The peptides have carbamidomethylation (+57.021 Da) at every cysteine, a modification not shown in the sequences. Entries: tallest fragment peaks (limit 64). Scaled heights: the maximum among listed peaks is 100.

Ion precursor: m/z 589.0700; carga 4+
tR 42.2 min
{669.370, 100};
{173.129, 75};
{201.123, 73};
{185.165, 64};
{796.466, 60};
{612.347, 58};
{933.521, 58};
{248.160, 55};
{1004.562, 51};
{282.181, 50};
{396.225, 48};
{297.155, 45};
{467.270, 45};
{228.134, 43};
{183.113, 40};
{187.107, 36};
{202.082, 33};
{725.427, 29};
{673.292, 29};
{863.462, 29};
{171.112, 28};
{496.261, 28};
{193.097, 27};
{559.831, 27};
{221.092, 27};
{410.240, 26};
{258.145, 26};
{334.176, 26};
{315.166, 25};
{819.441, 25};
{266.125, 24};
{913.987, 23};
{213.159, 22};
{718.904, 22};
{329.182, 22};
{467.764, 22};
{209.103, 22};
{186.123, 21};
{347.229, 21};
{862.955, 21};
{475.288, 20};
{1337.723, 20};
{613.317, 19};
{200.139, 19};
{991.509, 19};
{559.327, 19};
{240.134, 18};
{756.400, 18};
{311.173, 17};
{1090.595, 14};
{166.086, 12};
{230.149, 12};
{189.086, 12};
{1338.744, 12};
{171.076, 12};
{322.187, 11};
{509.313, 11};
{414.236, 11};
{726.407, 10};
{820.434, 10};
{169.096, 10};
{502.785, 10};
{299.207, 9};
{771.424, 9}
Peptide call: ISVAGVTSSNVGYLAHAIHQVTK selected as M+1 - 75%; alternatively ISVAGVTSSN(deam)VGYLAHAIHQVTK - 10%
The extra dalton could be deamidation or an isotope peak.
Ion assignments for the first candidate:
{669.370, 100} y12++;
{173.129, 75} a2+;
{201.123, 73} b2+;
{185.165, 64} none;
{796.466, 60} y7+;
{612.347, 58} y5+;
{933.521, 58} y8+;
{248.160, 55} y2+;
{1004.562, 51} y9+;
{282.181, 50} b3-H2O+;
{396.225, 48} none;
{297.155, 45} none;
{467.270, 45} y8++;
{228.134, 43} int. QV;
{183.113, 40} b2-H2O+;
{187.107, 36} int. SV;
{202.082, 33} int. SN;
{725.427, 29} y6+;
{673.292, 29} none;
{863.462, 29} y16++ 13C;
{171.112, 28} int. VA;
{496.261, 28} none;
{193.097, 27} int. GY-CO;
{559.831, 27} y10++ 13C;
{221.092, 27} int. GY;
{410.240, 26} b5-H2O+;
{258.145, 26} int. SVA;
{334.176, 26} int. GYL;
{315.166, 25} int. SVAG;
{819.441, 25} y15++;
{266.125, 24} int. HQ;
{913.987, 23} none;
{213.159, 22} none;
{718.904, 22} y13++;
{329.182, 22} int. QVT;
{467.764, 22} none;
{209.103, 22} int. AH;
{186.123, 21} none;
{347.229, 21} y3+;
{862.955, 21} y16++;
{475.288, 20} y4+;
{1337.723, 20} y12+;
{613.317, 19} none;
{200.139, 19} int. QV-CO;
{991.509, 19} none;
{559.327, 19} y10++;
{240.134, 18} int. SVA-H2O;
{756.400, 18} none;
{311.173, 17} int. QVT-H2O;
{1090.595, 14} none;
{166.086, 12} none;
{230.149, 12} y2-H2O+;
{189.086, 12} int. TS;
{1338.744, 12} none;
{171.076, 12} int. TS-H2O;
{322.187, 11} int. LAH;
{509.313, 11} b6-H2O+;
{414.236, 11} none;
{726.407, 10} none;
{820.434, 10} none;
{169.096, 10} int. SV-H2O;
{502.785, 10} y9++;
{299.207, 9} none;
{771.424, 9} none

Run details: The sample was prepared from Homo sapiens. The sample: material: lung tissue; clinical group: adjacent non-tumor lung; method: label-free LC-MS/MS, Q Exactive, basic reversed-phase fractionation; fraction: bRPLC fraction 11. Cleaved with trypsin. Fragmentation: HCD.